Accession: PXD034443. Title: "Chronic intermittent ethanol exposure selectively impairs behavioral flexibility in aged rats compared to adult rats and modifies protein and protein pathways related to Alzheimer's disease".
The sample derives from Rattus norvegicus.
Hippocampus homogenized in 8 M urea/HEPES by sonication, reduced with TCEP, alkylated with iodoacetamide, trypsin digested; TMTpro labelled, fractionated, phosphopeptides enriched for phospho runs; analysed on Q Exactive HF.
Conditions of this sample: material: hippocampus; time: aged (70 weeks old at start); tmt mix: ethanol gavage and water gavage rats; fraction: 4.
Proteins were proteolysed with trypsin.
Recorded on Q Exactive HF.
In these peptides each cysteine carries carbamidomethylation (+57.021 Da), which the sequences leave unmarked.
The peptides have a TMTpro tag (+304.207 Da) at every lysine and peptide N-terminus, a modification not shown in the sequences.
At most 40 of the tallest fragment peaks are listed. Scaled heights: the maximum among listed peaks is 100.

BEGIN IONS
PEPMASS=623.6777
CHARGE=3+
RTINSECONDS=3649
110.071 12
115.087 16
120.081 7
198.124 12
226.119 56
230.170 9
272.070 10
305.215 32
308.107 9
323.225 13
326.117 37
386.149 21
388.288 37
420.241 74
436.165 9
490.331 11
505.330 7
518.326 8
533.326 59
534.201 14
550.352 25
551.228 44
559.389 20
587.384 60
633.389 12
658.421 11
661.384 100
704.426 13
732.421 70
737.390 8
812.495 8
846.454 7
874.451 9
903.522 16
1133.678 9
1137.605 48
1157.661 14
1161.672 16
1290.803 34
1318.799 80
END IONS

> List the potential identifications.
DIQAPGKPQCF
Estimated confidence: confident, 99%
Close rivals: none close

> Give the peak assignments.
Imm-F (120.081); int PQ-CO (198.124); int PQ (226.119); intact tag (305.215); y2-H2O+ (308.107); y2+ (326.117); int PQC (386.149); b1+ (420.241); y3-H2O+ (436.165); int GK (490.331); a2+ (505.330); b2+ (533.326); y4-NH3+ (534.201); y4+ (551.228); int PGK (587.384); a3+ (633.389); int KPQ (658.421); b3+ (661.384); a4+ (704.426); b4+ (732.421); int PGKPQ (812.495); y7+ (1137.605); a7+ (1290.803); b7+ (1318.799)

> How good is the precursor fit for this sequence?
Calculated m/z 623.6777 implies an error of +0.1 ppm.

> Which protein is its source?
Elongator complex protein 1 (Elp1, Q8VHU4), residues 14 to 24 (shared; other genes: 1).